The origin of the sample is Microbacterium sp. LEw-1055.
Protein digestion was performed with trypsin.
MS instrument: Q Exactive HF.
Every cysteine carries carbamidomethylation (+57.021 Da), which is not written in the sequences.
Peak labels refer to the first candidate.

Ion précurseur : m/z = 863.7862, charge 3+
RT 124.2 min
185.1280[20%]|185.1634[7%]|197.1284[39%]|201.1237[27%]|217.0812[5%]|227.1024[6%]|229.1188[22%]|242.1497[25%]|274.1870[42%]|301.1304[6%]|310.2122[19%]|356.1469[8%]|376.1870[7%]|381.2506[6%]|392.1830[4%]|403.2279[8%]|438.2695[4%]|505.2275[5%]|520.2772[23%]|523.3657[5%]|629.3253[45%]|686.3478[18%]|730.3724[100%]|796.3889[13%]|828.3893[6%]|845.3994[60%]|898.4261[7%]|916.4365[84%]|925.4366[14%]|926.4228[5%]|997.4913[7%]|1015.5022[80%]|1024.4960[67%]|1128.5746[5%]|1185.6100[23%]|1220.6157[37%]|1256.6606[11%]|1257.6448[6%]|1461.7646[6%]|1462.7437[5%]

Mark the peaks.
730.3724: y6; 916.4365: y8; 1015.5022: y9; 1024.4960: b8; 845.3994: y7; 629.3253: y5; 274.1870: y2; 197.1284: VP internal; 1220.6157: b10; 201.1237: a2; 242.1497: LAG internal; 1185.6100: y11; 520.2772: KYEV internal; 229.1188: b2; 185.1280: LA internal; 310.2122: PVL internal; 925.4366: b7; 796.3889: b6; 1256.6606: y12; 403.2279: y3; 356.1469: PEE internal; 997.4913: y9-H2O; 376.1870: b3; 898.4261: y8-H2O; 227.1024: PE internal; 381.2506: PVLA internal; 1461.7646: b13; 505.2275: b4; 1128.5746: y10; 217.0812: DT internal; 438.2695: PVLAG internal; 392.1830: YEV internal

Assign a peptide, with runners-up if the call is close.
DLFEKYEVPVLAGIVADTPEEVR
Probability: 0.99

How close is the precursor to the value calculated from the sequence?
The calculated m/z equals 863.7864; accordingly, the error equals -0.2 ppm.

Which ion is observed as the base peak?
You are looking at y6 at m/z 730.3724, which corresponds to the last 6 residues (TPEEVR), charge 1+.